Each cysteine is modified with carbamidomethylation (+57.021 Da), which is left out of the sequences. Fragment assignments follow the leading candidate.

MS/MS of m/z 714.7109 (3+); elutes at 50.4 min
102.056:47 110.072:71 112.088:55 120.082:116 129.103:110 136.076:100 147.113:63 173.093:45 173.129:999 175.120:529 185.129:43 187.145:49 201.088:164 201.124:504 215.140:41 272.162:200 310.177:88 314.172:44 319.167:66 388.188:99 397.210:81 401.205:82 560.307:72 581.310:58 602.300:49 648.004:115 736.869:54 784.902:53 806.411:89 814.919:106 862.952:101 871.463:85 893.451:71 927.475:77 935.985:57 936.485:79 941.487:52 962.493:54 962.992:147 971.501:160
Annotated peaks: [(102.056, "E immonium"), (110.072, "H immonium"), (112.088, "R-17 immonium"), (120.082, "F immonium"), (173.093, "AE-28 internal"), (173.129, "a2"), (175.120, "y1"), (185.129, "LA internal"), (201.088, "AE internal"), (201.124, "b2"), (272.162, "b3"), (314.172, "LAE internal"), (401.205, "b4"), (560.307, "y8(2+)"), (581.310, "b11-18(2+)"), (648.004, "y16(3+)"), (806.411, "y13-17(2+)"), (814.919, "y13(2+)"), (862.952, "y14-17(2+)"), (871.463, "y14(2+)"), (927.475, "y15-17(2+)"), (935.985, "y15(2+)"), (936.485, "y15(2+) isotope"), (962.493, "y16-18(2+)"), (962.992, "y16-17(2+)"), (971.501, "y16(2+)")]
Putative peptide: SLAELSGHLDRQVEEFRR
Probability: 90%
Alternatives: none close
Modifications: none | Chemical formula: C91H148N30O30 | Calculated monoisotopic mass: 2141.0978 Da | Source protein: Apolipoprotein A-IV (APOA4, F6RZ27) | Protein positions: 291-308 | Protein's organism: Equus caballus | Observed mass: 2141.111 Da | Order not fixed by the main ion series: S1-L2, S6-D10, R11-R17

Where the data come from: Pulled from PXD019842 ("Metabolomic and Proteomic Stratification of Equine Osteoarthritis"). Material from Equus caballus was analysed. The sample: material: synovial fluid; extract: ProteoMiner depleted. The enzyme used for digestion was trypsin. Spectrometer: Q Exactive.